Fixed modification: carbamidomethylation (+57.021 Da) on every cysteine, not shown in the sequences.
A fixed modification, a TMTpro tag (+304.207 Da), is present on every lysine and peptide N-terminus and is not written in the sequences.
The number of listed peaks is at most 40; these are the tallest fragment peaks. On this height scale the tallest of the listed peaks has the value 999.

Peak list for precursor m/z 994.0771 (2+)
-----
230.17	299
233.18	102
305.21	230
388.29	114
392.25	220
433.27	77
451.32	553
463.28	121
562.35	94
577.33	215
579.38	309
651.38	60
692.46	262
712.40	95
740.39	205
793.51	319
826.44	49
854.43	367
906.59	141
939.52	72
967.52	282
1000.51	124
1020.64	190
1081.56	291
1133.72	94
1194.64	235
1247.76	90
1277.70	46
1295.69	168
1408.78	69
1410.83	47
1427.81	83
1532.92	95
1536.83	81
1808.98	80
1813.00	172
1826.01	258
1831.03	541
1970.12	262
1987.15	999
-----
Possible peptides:
- SANYNLNLTLQK | 99%
Calculated mass: 1986.1395 Da
Share of listed intensity explained: 71%
Protein match: LIM domain-binding protein 3-like isoform X1 (LOC103060090, A0A9F5MYT2)
Species: Python bivittatus
Peak assignments:
-----
230.17	299 "none"
233.18	102 "none"
305.21	230 "tag ion"
388.29	114 "none"
392.25	220 "b1"
433.27	77 "none"
451.32	553 "y1"
463.28	121 "b2"
562.35	94 "y2-NH3"
577.33	215 "b3"
579.38	309 "y2"
651.38	60 "none"
692.46	262 "y3"
712.40	95 "a4"
740.39	205 "b4"
793.51	319 "y4"
826.44	49 "a5"
854.43	367 "b5"
906.59	141 "y5"
939.52	72 "a6"
967.52	282 "b6"
1000.51	124 "none"
1020.64	190 "y6"
1081.56	291 "b7"
1133.72	94 "y7"
1194.64	235 "b8"
1247.76	90 "y8"
1277.70	46 "none"
1295.69	168 "b9"
1408.78	69 "b10"
1410.83	47 "y9"
1427.81	83 "none"
1532.92	95 "none"
1536.83	81 "b11"
1808.98	80 "none"
1813.00	172 "none"
1826.01	258 "none"
1831.03	541 "none"
1970.12	262 "none"
1987.15	999 "p"
-----

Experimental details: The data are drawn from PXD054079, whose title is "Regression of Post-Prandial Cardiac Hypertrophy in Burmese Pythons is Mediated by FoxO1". The origin of the sample is Python bivittatus. Peptides were generated by digestion with trypsin. The instrument in this experiment was Q Exactive HF-X. The peak lists were processed by MaxQuant, which moves fragments of known charge to their 1+ m/z.